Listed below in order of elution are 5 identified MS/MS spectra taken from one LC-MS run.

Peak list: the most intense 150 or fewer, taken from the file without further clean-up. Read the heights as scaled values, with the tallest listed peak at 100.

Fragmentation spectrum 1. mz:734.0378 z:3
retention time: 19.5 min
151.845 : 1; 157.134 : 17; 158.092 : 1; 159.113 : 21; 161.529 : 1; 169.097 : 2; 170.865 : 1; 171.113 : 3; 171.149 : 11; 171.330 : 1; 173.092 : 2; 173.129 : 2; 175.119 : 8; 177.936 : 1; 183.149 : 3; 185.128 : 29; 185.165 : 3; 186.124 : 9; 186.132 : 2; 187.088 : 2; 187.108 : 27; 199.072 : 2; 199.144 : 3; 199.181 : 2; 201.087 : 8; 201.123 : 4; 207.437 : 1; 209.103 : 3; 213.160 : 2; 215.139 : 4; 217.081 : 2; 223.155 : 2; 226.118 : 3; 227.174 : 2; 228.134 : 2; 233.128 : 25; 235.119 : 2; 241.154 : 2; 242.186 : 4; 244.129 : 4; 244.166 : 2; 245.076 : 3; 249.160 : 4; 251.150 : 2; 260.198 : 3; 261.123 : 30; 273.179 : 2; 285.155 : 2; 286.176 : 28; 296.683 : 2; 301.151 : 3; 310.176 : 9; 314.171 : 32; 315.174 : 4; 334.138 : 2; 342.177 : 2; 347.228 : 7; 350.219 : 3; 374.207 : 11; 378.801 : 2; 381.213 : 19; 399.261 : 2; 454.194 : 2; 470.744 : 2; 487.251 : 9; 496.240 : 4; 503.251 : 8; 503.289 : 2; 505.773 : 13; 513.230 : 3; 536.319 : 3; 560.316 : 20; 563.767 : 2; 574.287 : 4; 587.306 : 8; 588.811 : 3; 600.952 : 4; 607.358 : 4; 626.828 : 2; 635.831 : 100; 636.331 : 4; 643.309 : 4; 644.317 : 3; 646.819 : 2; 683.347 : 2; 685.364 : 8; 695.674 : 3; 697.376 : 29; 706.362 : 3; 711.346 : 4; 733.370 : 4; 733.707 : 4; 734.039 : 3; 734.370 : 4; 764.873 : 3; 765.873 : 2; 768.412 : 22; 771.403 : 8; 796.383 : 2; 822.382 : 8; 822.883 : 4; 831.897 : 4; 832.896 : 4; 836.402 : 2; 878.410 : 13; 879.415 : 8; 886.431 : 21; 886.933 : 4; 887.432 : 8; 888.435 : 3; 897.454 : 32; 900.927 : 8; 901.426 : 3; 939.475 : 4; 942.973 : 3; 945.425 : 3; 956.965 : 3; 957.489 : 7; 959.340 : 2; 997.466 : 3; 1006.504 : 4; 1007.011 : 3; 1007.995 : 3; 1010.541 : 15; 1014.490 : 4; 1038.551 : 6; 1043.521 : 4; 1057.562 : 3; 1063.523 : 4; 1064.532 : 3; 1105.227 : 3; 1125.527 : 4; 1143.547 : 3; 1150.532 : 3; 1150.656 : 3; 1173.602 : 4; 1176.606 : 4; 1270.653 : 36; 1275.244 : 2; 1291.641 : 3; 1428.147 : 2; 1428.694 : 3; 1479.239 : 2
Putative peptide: IAELKDEGTVQQDKFDAYK as its M+2 isotope (98%)
Modified residues: none | Theoretical neutral mass: 2197.0903 Da | Matched intensity: 26% | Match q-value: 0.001 | Source protein: Cysteine--tRNA ligase (cysS, C7GEZ4) | Residues whose order the peaks leave open: L4-K5, E7-T9, V10-Q11, Y18-K19
Ions assigned: a2 157.134, b2 185.128, b2 isotope 186.132, a3 286.176, y2 310.176, b3 314.171, b3 isotope 315.174, internal FDA 334.138, y3 381.213, y4 496.240, y5 643.309, y5 isotope 644.317, y18 3+ 695.674, p 3+ 733.370, p 3+ isotope 733.707, p 3+ 2nd isotope 734.039, p 3+ 3rd isotope 734.370, y13 2+ 764.873, y6 771.403, y14 2+ 822.382, y14 2+ isotope 822.883, y7 886.431, y7 isotope 887.432, y7 2nd isotope 888.435, b9-H2O 939.475, y16 2+ 942.973, b9 957.489, y8-NH3 997.466, y8 1014.490, b10-H2O 1038.551, y9-NH3 1125.527

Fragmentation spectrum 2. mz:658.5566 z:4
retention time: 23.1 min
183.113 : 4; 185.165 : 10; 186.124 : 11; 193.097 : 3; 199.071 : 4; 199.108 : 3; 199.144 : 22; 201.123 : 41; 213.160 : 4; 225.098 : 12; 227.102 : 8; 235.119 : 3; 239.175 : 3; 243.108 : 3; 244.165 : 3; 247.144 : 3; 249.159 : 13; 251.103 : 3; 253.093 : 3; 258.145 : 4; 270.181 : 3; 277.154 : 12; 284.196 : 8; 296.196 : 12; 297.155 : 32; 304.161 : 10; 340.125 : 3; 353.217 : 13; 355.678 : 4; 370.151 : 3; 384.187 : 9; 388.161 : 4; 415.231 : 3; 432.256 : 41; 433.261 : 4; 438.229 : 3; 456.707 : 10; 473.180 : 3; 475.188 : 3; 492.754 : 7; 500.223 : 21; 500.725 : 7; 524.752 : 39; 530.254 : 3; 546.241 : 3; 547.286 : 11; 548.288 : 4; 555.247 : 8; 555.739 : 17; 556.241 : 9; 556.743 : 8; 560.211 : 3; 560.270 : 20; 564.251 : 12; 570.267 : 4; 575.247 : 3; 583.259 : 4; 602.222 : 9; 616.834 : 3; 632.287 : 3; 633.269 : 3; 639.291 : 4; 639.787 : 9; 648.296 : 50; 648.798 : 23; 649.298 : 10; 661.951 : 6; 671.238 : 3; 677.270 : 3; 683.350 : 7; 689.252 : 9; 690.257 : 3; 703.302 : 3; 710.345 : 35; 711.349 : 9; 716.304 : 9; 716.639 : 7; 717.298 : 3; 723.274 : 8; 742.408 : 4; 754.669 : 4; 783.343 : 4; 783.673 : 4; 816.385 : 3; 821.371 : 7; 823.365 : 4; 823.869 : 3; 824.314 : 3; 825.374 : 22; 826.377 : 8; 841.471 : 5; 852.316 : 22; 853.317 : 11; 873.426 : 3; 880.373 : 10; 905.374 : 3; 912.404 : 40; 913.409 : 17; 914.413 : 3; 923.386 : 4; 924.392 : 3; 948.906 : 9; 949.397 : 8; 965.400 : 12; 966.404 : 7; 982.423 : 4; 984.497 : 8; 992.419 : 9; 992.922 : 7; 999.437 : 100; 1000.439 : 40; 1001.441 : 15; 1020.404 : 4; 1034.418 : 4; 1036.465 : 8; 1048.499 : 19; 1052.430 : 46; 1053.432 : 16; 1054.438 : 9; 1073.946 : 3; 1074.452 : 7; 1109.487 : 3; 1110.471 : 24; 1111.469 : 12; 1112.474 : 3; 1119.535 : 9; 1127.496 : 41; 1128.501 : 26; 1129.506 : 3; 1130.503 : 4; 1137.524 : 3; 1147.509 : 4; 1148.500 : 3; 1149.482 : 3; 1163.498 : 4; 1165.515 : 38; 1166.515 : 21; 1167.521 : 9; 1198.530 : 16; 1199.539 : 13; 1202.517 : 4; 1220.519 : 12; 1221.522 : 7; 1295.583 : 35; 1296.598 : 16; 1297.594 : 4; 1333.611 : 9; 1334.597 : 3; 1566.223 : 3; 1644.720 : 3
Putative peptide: AVISIYSHN(+0.98)GYEPAQSSDYDKER as its M+1 isotope (90%)
Modified residues: deamidation on N9 | Theoretical neutral mass: 2629.1932 Da | Matched intensity: 64% | Residues whose order the peaks leave open: A1-I3, G10-E12, E22-R23
Ions assigned: internal IS-H2O 183.113, internal VI-CO 185.165, internal EP-CO 199.108, internal IS 201.123, internal VI 213.160, internal SH 225.098, internal EP 227.102, internal IY-CO 249.159, internal YS 251.103, internal HN(+0.98) 253.093, internal KE 258.145, internal IY 277.154, b3 284.196, internal PAQ 297.155, y2 304.161, internal SHN(+0.98) 340.125, b4-H2O 353.217, y5 2+ 355.678, internal YSH-H2O 370.151, internal PAQS 384.187, internal YSH 388.161, y3-NH3 415.231, y3 432.256, y3 isotope 433.261, y7 2+ 456.707, internal HN(+0.98)GY 473.180, y8 2+ 500.223, y8 2+ isotope 500.725, y4-NH3 530.254, y4 547.286, y4 isotope 548.288, y9-H2O 2+ 555.247, y9-NH3 2+ 555.739, y9-NH3 2+ isotope 556.241, y9-NH3 2+ 2nd isotope 556.743, y9 2+ 564.251, y11-H2O 2+ 639.291, y11-NH3 2+ 639.787, y11 2+ 648.296, y11 2+ isotope 648.798, y11 2+ 2nd isotope 649.298, y17 3+ 661.951, y5 710.345, y5 isotope 711.349, y18 3+ 716.304, y18 3+ isotope 716.639, b15 2+ 816.385, y6 825.374, y6 isotope 826.377, y15 2+ 880.373, y7 912.404, y7 isotope 913.409, y7 2nd isotope 914.413, y16 2+ 948.906, y17 2+ 992.419, y17 2+ isotope 992.922, y8 999.437, y8 isotope 1000.439, y8 2nd isotope 1001.441, y18 2+ 1073.946, y18 2+ isotope 1074.452, y9-H2O 1109.487, y9-NH3 1110.471, y9-NH3 isotope 1111.469, y9-NH3 2nd isotope 1112.474, y9 1127.496, y9 isotope 1128.501, y9 2nd isotope 1129.506, y19 2+ 1130.503, y10 1198.530, y10 isotope 1199.539, y11 1295.583, y11 isotope 1296.598, y11 2nd isotope 1297.594, y14 1644.720

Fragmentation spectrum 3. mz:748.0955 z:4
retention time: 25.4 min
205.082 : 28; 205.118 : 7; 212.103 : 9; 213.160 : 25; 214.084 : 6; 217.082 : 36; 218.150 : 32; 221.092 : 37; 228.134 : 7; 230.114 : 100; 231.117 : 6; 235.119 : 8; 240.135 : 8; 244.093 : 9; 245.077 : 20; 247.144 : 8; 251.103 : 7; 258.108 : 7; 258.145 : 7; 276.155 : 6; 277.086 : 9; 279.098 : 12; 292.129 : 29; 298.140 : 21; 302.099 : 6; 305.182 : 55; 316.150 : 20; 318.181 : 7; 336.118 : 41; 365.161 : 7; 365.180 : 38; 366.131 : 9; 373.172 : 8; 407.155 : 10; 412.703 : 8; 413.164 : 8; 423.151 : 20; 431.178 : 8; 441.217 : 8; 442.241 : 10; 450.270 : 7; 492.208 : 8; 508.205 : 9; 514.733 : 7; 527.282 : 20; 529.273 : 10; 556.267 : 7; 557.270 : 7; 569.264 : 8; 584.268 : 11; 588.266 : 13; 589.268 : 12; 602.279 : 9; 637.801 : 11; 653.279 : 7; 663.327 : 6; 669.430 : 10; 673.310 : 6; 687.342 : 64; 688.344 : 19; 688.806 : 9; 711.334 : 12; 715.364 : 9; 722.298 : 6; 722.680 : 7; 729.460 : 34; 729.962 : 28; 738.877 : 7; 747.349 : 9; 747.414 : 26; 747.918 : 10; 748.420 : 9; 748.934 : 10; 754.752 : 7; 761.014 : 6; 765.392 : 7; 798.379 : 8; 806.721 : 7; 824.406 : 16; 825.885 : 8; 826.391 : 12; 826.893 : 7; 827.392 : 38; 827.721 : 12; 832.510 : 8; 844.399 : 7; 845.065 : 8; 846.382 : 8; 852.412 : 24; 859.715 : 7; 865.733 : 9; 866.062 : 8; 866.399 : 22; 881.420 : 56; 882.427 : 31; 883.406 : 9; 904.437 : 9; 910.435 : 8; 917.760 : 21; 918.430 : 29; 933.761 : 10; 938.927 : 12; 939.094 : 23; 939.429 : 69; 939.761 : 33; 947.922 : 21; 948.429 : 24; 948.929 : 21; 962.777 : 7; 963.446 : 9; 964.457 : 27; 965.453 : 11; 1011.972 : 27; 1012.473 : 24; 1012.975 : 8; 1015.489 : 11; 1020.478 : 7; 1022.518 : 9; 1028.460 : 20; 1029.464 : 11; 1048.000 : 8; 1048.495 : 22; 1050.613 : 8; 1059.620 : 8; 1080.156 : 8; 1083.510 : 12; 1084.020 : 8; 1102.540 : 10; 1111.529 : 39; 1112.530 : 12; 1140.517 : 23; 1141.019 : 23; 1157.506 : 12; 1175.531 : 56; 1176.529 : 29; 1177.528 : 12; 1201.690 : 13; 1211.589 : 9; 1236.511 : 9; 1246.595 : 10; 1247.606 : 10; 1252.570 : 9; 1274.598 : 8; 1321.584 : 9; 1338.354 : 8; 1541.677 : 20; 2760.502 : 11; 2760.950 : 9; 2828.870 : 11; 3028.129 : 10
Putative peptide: TAGYDSLDAAKEDGTAFVFM(+15.99)GHGTSHSAK as its M+2 isotope (99%)
Modified residues: oxidation on M20 | Theoretical neutral mass: 2986.3403 Da | Matched intensity: 58% | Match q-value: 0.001 | Source protein: Cobalt chelatase (CbiK) (cbiK, C7GBL6) | Residues whose order the peaks leave open: D8-A10, G14-A16, G23-T24, A28-K29
Ions assigned: b3-H2O 212.103, y2 218.150, b3 230.114, b3 isotope 231.117, internal DAA 258.108, internal AGY 292.129, internal DSL-H2O 298.140, internal EDG 302.099, y3 305.182, internal DSL 316.150, internal AFV 318.181, internal GYD 336.118, internal YDS 366.131, internal KED 373.172, internal AGYD 407.155, y8 2+ 412.703, internal GYDS 423.151, internal DSLD 431.178, y9 2+ 441.217, y4 442.241, b5 508.205, y10 2+ 514.733, y5 529.273, y11-CH4SO 2+ 556.267, y11 2+ 588.266, y12 2+ 637.801, y7 687.342, y7 isotope 688.344, b14-H2O 2+ 688.806, y13 2+ 711.334, y23 3+ 798.379, y8 824.406, y16 2+ 825.885, y16 2+ isotope 826.391, y16 2+ 2nd isotope 826.893, y24 3+ 827.392, y24 3+ isotope 827.721, y25 3+ 865.733, y25 3+ isotope 866.062, y25 3+ 2nd isotope 866.399, y9 881.420, y9 isotope 882.427, y17 2+ 883.406, y18-H2O 2+ 938.927, y27 3+ 939.094, y27 3+ isotope 939.429, y27 3+ 2nd isotope 939.761, y18 2+ 947.922, y18 2+ isotope 948.429, y18 2+ 2nd isotope 948.929, y28 3+ 962.777, y10-CH4SO 964.457, y10-CH4SO isotope 965.453, y19 2+ 1011.972, y19 2+ isotope 1012.473, y19 2+ 2nd isotope 1012.975, y10 1028.460, y10 isotope 1029.464, y11-CH4SO 1111.529, y11-CH4SO isotope 1112.530, y22 2+ 1140.517, y22 2+ isotope 1141.019, y11-H2O 1157.506, y11 1175.531, y11 isotope 1176.529, y11 2nd isotope 1177.528, y12 1274.598

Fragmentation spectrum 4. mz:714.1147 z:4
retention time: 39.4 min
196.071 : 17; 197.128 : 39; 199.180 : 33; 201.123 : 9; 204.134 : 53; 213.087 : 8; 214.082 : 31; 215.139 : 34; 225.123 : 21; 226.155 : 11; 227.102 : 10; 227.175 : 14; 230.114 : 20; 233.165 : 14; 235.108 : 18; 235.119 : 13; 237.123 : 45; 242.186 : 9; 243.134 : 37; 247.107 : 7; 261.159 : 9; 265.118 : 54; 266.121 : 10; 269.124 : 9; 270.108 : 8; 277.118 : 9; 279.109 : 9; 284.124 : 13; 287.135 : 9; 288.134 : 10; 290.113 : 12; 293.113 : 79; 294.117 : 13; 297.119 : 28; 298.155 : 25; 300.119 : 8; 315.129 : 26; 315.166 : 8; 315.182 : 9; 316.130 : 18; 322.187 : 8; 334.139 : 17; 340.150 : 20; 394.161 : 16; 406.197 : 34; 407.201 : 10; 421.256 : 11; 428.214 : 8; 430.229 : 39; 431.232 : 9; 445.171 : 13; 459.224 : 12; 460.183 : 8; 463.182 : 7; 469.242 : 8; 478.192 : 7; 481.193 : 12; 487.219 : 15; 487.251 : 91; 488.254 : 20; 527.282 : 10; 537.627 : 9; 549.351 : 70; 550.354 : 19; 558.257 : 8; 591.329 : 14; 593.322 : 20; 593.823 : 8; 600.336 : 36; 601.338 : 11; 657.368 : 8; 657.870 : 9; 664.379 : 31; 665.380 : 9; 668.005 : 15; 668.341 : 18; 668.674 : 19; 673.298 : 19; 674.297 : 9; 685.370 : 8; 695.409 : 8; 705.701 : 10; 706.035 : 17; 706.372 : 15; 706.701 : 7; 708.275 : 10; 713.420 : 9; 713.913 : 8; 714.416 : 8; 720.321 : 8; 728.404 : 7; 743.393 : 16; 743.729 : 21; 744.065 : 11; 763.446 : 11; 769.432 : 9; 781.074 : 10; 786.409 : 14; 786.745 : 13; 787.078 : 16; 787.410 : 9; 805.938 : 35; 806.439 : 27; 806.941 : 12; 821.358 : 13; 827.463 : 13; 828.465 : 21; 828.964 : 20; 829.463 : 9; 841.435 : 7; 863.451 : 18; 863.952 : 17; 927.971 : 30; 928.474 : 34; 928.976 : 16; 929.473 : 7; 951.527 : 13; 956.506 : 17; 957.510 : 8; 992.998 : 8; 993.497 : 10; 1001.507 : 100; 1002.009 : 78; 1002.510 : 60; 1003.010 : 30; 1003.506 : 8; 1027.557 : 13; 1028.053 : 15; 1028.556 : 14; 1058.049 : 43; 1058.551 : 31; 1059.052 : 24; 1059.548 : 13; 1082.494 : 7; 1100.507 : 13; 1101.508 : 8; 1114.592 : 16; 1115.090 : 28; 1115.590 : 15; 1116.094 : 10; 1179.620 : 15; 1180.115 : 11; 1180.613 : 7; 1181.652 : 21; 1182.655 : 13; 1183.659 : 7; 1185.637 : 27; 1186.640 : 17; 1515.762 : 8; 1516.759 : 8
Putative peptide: GSSTYELIFEDC(+57.02)RIPKENLLGPEGK as its M+1 isotope (99%)
Modified residues: carbamidomethylation on C12 | Theoretical neutral mass: 2851.4062 Da | Matched intensity: 52% | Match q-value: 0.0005 | Source protein: Acyl-CoA dehydrogenase, C-terminal domain protein (bcd, C7G575) | Residues whose order the peaks leave open: G1-Y5, C12-I14, P15-K16, N18-L19, P22-E23, G24-K25
Ions assigned: y2 204.134, b3-H2O 214.082, internal GPE 284.124, b4-H2O 315.129, y3-H2O 315.166, internal TYE 394.161, internal YEL 406.197, internal YEL isotope 407.201, y4 430.229, y4 isotope 431.232, y5-H2O 469.242, b5-H2O 478.192, internal STYE 481.193, y5 487.251, y5 isotope 488.254, y14 3+ 537.627, y11 2+ 591.329, y6 600.336, y6 isotope 601.338, y17 3+ 668.005, y17 3+ isotope 668.341, y17 3+ 2nd isotope 668.674, y7-H2O 695.409, y18 3+ 705.701, y18 3+ isotope 706.035, y18 3+ 2nd isotope 706.372, y18 3+ 3rd isotope 706.701, b7-H2O 720.321, y19 3+ 743.393, y19 3+ isotope 743.729, y19 3+ 2nd isotope 744.065, y20 3+ 786.409, y20 3+ isotope 786.745, y20 3+ 2nd isotope 787.078, y20 3+ 3rd isotope 787.410, y14 2+ 805.938, y14 2+ isotope 806.439, y14 2+ 2nd isotope 806.941, y8 827.463, y8 isotope 828.465, y8 2nd isotope 829.463, y15 2+ 863.451, y15 2+ isotope 863.952, y16 2+ 927.971, y16 2+ isotope 928.474, y16 2+ 2nd isotope 928.976, y16 2+ 3rd isotope 929.473, y9 956.506, y9 isotope 957.510, y17-NH3 2+ 992.998, y17-NH3 2+ isotope 993.497, y17 2+ 1001.507, y17 2+ isotope 1002.009, y17 2+ 2nd isotope 1002.510, y17 2+ 3rd isotope 1003.010, y18 2+ 1058.049, y18 2+ isotope 1058.551, y18 2+ 2nd isotope 1059.052, y18 2+ 3rd isotope 1059.548, y19 2+ 1114.592, y19 2+ isotope 1115.090, y19 2+ 2nd isotope 1115.590, y19 2+ 3rd isotope 1116.094, y11 1181.652, y11 isotope 1182.655, y11 2nd isotope 1183.659

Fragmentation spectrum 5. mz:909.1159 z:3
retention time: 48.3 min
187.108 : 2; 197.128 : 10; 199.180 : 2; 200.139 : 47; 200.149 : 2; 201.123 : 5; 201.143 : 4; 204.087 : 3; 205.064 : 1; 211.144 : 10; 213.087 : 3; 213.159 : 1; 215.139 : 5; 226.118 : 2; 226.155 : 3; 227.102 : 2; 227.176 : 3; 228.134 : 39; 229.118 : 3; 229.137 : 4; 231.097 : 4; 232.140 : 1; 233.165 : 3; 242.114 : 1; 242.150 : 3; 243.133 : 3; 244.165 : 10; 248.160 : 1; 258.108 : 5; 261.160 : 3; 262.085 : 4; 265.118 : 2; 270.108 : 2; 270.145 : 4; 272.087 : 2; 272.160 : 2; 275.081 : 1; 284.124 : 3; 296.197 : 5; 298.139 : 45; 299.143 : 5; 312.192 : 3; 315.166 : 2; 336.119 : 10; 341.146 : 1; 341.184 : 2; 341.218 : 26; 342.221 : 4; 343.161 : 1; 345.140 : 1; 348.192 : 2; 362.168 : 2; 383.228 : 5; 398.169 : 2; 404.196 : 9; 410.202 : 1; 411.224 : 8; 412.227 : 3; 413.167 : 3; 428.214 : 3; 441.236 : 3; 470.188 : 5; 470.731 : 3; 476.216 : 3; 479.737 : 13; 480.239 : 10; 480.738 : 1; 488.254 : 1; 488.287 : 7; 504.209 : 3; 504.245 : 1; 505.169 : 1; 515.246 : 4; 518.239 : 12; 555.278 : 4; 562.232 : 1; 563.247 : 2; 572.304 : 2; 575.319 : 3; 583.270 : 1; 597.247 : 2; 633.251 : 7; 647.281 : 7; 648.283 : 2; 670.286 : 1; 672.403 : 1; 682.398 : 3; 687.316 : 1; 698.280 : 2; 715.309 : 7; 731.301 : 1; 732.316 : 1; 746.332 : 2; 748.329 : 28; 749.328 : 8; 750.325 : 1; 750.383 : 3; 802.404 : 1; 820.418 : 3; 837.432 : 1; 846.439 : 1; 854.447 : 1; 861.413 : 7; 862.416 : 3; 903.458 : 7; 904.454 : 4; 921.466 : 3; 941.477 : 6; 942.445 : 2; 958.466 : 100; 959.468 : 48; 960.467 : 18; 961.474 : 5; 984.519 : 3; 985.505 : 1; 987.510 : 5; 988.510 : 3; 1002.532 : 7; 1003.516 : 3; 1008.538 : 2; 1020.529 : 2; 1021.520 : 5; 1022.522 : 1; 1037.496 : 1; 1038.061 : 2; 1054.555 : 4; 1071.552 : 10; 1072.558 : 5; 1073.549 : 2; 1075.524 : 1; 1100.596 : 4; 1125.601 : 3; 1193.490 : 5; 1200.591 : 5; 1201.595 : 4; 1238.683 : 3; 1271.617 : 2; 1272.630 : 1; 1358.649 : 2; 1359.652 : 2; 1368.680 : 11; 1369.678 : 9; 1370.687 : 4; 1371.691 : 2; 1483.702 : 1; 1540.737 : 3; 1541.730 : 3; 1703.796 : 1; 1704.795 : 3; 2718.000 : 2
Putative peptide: NIIFSSSATVYGDPAEIPITENC(+57.02)PK as its M+2 isotope (99%)
Modified residues: carbamidomethylation on C23 | Theoretical neutral mass: 2722.3160 Da | Matched intensity: 79% | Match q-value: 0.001 | Residues whose order the peaks leave open: N1-I2, S6-A8, P14-A15, P24-K25
Ions assigned: internal IT-H2O 197.128, internal II-CO 199.180, a2 200.139, internal TV 201.123, a2 isotope 201.143, internal IP 211.144, internal DP 213.087, internal IT 215.139, y2-H2O 226.155, internal II 227.176, b2 228.134, b2 isotope 229.137, internal TE 231.097, internal IF-CO 233.165, internal EI 243.133, y2 244.165, internal IF 261.160, internal GDP 270.108, internal ATV 272.160, internal NC(+57.02) 275.081, internal DPA 284.124, internal PAE 298.139, internal PAE isotope 299.143, internal PIT 312.192, internal YGD 336.119, internal GDPA 341.146, b3 341.218, b3 isotope 342.221, internal TEN 345.140, internal IFS 348.192, y3 404.196, internal PAEI 411.224, internal PAEI isotope 412.227, internal DPAE 413.167, internal PITE 441.236, y8-H2O 2+ 470.731, y8 2+ 479.737, y8 2+ isotope 480.239, y8 2+ 2nd isotope 480.738, b4 488.287, internal TENC(+57.02) 505.169, y4 518.239, internal PITEN 555.278, b5 575.319, y5 647.281, y5 isotope 648.283, internal PITENC(+57.02) 715.309, y6-NH3 731.301, y6 748.329, y6 isotope 749.328, y6 2nd isotope 750.325, b8-H2O 802.404, b8 820.418, y7 861.413, y7 isotope 862.416, b9-H2O 903.458, b9-H2O isotope 904.454, b9 921.466, y8 958.466, y8 isotope 959.468, y8 2nd isotope 960.467, y8 3rd isotope 961.474, b10-H2O 1002.532, b10-NH3 1003.516, b10 1020.529, y9 1071.552, y9 isotope 1072.558, y10 1200.591, y10 isotope 1201.595, y12 1368.680, y12 isotope 1369.678, y12 2nd isotope 1370.687, y12 3rd isotope 1371.691, y13 1483.702, y14 1540.737, y14 isotope 1541.730, y15 1703.796, y15 isotope 1704.795

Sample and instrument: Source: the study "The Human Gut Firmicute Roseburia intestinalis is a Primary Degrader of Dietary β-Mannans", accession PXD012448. Sample origin: Roseburia intestinalis L1-82. Mid-exponential cultures; bead-beating lysis, TCA precipitation, SDS-PAGE cut into five slices, in-gel tryptic digestion, C18 ZipTip desalting; nanoLC-MS/MS on Q Exactive; MaxQuant label-free quantification. Sample details: strain: L1-82; genome: PRJNA30005; medium: YCFA with 0.5% acetylated galactoglucomannan; time: mid-exponential phase. Digestion was done with trypsin. Fragmentation was carried out by HCD, with Q Exactive as the instrument.